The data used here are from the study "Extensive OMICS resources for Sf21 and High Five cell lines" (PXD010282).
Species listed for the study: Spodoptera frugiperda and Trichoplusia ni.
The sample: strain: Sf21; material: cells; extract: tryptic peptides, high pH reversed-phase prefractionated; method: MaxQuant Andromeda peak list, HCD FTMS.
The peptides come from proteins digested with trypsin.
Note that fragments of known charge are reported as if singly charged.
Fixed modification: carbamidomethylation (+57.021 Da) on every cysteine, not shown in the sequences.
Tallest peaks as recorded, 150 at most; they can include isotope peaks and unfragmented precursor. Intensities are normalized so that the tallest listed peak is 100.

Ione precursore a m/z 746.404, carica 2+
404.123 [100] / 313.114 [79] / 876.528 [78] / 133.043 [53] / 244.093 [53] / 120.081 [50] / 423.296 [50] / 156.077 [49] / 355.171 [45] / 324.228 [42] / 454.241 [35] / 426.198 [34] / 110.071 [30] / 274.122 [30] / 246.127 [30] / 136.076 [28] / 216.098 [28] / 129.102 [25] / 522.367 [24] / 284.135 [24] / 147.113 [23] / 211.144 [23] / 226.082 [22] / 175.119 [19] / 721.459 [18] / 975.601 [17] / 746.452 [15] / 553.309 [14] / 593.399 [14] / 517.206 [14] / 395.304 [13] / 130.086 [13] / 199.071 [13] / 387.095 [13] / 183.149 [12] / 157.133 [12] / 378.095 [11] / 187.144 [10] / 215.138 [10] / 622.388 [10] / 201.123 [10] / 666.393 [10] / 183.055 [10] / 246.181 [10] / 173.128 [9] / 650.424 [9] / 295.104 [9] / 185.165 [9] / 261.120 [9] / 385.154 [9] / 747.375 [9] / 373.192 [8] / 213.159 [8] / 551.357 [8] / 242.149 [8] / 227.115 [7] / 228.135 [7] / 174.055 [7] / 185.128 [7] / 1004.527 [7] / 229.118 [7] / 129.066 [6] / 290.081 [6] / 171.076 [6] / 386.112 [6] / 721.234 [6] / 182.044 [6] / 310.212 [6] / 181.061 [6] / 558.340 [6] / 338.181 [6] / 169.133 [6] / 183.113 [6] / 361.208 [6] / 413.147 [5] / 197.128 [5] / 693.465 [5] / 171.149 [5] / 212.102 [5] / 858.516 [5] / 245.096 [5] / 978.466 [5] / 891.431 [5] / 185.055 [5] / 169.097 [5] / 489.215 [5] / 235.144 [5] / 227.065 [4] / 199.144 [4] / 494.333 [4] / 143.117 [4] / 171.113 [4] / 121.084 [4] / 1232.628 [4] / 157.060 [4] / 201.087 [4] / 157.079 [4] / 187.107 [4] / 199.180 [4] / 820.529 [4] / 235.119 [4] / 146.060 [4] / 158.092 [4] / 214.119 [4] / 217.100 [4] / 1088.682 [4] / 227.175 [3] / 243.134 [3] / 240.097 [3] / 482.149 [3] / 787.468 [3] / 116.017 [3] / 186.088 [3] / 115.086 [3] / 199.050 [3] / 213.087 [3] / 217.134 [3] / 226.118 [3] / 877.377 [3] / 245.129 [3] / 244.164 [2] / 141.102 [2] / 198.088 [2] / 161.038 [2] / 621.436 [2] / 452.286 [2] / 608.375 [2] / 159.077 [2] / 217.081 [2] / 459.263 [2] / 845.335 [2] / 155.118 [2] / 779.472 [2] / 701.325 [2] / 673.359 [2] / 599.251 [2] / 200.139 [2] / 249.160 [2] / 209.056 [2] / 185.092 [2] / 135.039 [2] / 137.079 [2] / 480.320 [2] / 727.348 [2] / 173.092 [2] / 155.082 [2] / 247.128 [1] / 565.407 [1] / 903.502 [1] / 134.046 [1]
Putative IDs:
1) NECIVPLLVVAGAH [confident]
Mods: only the fixed ones
Matched intensity: 47%
Backbone bonds with an ion: 12 of 13
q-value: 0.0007
Observed mass: 1490.793 Da
Peptide ends: one end was not made by the enzyme
Assigned peaks: 110.071 = imm(H); 133.043 = imm(C(cam)); 134.046 = imm(C(cam)) isotope; 156.077 = y1; 157.079 = y1 isotope; 216.098 = a2; 217.100 = a2 isotope; 226.082 = b2-H2O; 227.065 = b2-NH3; 227.115 = y2; 228.135 = internal VAG; 244.093 = b2; 245.096 = b2 isotope; 284.135 = y3; 310.212 = internal IVP; 324.228 = internal PLL; 355.171 = y4; 373.192 = internal CIV; 386.112 = b3-H2O; 387.095 = b3-NH3; 404.123 = b3; 423.296 = internal IVPL; 454.241 = y5; 489.215 = a4; 517.206 = b4; 522.367 = internal PLLVV; 553.309 = y6; 593.399 = internal PLLVVA; 599.251 = b5-NH3; 666.393 = y7; 779.472 = y8; 876.528 = y9; 975.601 = y10; 1088.682 = y11